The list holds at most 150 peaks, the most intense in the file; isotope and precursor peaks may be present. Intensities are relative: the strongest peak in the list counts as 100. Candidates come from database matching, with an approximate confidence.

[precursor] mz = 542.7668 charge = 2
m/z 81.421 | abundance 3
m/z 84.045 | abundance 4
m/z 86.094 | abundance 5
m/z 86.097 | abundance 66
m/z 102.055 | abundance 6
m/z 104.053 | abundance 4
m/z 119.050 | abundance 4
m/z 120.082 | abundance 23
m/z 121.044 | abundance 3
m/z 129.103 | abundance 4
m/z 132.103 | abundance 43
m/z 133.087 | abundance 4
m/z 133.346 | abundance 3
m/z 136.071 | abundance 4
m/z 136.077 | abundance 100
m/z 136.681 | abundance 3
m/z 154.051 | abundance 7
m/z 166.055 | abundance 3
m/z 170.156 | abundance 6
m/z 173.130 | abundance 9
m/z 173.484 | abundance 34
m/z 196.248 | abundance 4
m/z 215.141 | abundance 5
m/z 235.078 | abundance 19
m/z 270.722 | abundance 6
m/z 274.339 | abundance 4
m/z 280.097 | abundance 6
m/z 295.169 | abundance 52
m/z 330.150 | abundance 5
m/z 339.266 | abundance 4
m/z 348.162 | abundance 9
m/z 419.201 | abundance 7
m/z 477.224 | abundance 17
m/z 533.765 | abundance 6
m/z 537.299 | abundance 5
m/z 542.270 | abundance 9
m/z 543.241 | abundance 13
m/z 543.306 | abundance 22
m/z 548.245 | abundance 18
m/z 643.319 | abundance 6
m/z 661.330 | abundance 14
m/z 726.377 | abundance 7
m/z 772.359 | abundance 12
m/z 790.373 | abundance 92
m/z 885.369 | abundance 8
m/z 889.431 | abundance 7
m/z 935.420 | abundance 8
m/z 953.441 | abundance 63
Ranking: {"SM(+15.99)LAELEYL": "near certain"}
Modifications: oxidation on M2
Explained intensity: 70%
Bonds covered: 7 of 8
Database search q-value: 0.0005
Protein: MAX gene-associated protein (MGA, Q8IWI9)
Location: 500-508
Protein's organism: Homo sapiens
Order not fixed by the main ion series: S1-M2
Assignments: imm. E-H2O at 84.045, imm. L/I at 86.097, imm. E at 102.055, imm. M at 104.053, y_1 at 132.103, imm. Y at 136.077, b_2 at 235.078, y_2 at 295.169, b_3-H2O at 330.150, b_3 at 348.162, b_4 at 419.201, precursor-H2O 2+ at 533.765, y_4 at 537.299, b_5 at 548.245, b_6-H2O at 643.319, b_6 at 661.330, b_7-CH4SO at 726.377, b_7-H2O at 772.359, b_7 at 790.373, b_8 at 953.441

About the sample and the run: Species sampled: Homo sapiens. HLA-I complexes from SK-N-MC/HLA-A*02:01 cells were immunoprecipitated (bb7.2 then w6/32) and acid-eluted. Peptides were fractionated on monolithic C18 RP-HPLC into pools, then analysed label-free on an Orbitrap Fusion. Conditions of this sample: run type: fraction series; strain: SK-N-MC expressing HLA-A*02:01; material: cells; health: Ewing sarcoma; treatment: untreated; extract: HLA class I peptides (bb7.2 immunoprecipitation); fraction: 3. Protease treatment was omitted before the peptides were measured. Tandem mass spectra were obtained on Orbitrap Fusion.